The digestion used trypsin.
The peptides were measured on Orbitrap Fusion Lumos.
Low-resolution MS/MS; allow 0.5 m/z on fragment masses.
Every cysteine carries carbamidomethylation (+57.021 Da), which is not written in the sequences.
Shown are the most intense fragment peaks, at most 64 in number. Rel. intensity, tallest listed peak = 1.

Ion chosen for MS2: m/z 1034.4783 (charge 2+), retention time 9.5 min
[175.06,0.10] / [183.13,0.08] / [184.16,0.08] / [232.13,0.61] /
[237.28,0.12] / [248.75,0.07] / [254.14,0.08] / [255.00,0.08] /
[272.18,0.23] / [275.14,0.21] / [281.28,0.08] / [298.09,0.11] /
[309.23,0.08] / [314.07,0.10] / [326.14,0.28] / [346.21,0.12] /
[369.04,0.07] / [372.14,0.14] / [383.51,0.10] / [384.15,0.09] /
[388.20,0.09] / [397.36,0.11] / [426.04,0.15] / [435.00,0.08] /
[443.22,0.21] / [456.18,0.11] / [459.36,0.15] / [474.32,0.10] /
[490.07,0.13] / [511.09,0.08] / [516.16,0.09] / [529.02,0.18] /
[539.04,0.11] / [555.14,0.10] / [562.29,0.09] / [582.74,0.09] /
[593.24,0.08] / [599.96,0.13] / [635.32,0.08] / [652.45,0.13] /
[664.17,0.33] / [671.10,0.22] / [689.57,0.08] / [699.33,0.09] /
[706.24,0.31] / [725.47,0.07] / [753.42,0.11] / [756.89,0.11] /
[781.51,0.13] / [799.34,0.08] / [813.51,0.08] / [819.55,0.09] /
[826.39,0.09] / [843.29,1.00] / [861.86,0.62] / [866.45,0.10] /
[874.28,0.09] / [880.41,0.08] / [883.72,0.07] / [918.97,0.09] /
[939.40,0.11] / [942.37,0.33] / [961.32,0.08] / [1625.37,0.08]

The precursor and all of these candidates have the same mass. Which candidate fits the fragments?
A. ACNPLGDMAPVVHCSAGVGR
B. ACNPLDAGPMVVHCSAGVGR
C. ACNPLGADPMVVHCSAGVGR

Candidate B, ACNPLDAGPMVVHCSAGVGR.

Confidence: 99%
Marked peaks:
mz,ion
175.06,y1
388.20,y4
459.36,y5
706.24,y7
843.29,y8
942.37,y9
635.32,y12^2
664.17,y13^2
699.33,y14^2
756.89,y15^2
813.51,y16^2
861.86,y17^2
346.21,b3
443.22,b4
671.10,b6
799.34,b8
826.39,y8-17
426.04,b4-17
539.04,b5-17
725.47,b7-17
781.51,b8-18
232.13,y2 or b2
918.97,y18^2 or b18^2